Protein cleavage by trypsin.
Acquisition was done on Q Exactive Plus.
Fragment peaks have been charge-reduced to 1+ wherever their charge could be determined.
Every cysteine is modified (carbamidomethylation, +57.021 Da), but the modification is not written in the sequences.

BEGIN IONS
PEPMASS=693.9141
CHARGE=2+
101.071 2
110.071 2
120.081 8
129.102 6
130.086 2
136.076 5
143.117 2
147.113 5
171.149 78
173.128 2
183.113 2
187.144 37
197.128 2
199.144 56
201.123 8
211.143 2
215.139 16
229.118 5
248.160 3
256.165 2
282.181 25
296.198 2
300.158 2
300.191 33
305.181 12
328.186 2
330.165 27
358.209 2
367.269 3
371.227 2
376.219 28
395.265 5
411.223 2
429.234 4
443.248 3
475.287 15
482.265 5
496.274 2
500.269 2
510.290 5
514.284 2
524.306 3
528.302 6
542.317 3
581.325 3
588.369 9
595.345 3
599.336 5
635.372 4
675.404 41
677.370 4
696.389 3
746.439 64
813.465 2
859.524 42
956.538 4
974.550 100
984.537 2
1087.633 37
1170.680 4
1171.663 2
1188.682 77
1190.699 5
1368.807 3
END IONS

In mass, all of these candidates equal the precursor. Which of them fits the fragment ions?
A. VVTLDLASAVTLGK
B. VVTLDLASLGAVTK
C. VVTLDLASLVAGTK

Best fit: C

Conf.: very strong, 99%
Ion assignments:
| m/z | ion |
|---|---|
| 974.550 | y10 |
| 171.149 | a2 |
| 1188.682 | y12 |
| 746.439 | y8 |
| 199.144 | b2 |
| 859.524 | y9 |
| 675.404 | y7 |
| 1087.633 | y11 |
| 187.144 | int TL-CO |
| 300.191 | b3 |
| 376.219 | y4 |
| 330.165 | int TLD |
| 282.181 | b3-H2O |
| 215.139 | int TL |
| 475.287 | y5 |
| 305.181 | y3 |
| 588.369 | y6 |
| 201.123 | int VT |
| 528.302 | b5 |
| 129.102 | y1-H2O |
| 229.118 | int LD |
| 510.290 | b5-H2O |
| 395.265 | b4-H2O |
| 147.113 | y1 |
| 1170.680 | y12-H2O |
| 956.538 | y10-H2O |
| 429.234 | int VTLD |
| 635.372 | y13-H2O++ |
| 443.248 | int TLDL |
| 248.160 | y2 |
| 371.227 | int ASLV |
| 183.113 | int VT-H2O |
| 197.128 | int TL-H2O |
| 130.086 | y1-NH3 |
| 1171.663 | y12-NH3 |
| 173.128 | int VT-CO |
| 358.209 | y4-H2O |